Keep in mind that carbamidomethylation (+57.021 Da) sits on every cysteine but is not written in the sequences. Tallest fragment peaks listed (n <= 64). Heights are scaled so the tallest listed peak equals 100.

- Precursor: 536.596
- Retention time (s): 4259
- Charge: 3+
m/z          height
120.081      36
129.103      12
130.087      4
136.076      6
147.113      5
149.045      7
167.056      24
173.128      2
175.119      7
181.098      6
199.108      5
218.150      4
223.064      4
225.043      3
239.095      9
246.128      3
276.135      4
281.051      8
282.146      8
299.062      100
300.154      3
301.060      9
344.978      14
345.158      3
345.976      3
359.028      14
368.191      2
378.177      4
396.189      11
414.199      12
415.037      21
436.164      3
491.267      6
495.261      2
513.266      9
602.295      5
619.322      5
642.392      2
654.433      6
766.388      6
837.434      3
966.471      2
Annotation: 147.113 is y1; 218.150 is y2; 491.267 is y4; 619.322 is y5; 766.388 is y6; 837.434 is y7; 966.471 is y8; 199.108 is b2; 300.154 is b3; 414.199 is b4; 513.266 is b5; 129.103 is y1-H2O; 130.087 is y1-NH3; 602.295 is y5-NH3; 181.098 is b2-H2O; 282.146 is b3-H2O; 396.189 is b4-H2O; 495.261 is b5-H2O; 345.158 is CIA internal; 436.164 is FQC internal; 120.081 is immonium F
Plausible peptides:
1) [+42.0106]-VGTNVEEAFQCIAK | fairly confident
Modifications: acetylation on the N-terminus; Chemical formula: C69H110N18O24S; Theoretical neutral mass: 1606.7661 Da; Share of listed intensity explained: 37%; Bonds covered: 11 of 13; Protein: Ras-related protein RABG3f (RABG3F, Q9LS94); Species: Arabidopsis thaliana; Observed mass: 1606.766 Da; Order taken from the database: V1-G2, C11-I12

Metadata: Derived from Arabidopsis thaliana. Conditions of this sample: strain: Col-0; material: roots; treatment: naphthyl acetic acid; dose: 5 µM; time: 3 days after treatment (17 days growth); medium: 0.3x Murashige and Skoog, 1% sucrose, liquid; extract: anti-GFP co-immunoprecipitation of crosslinked microsomes. Digestion was done with trypsin. The spectra were recorded on Q Exactive.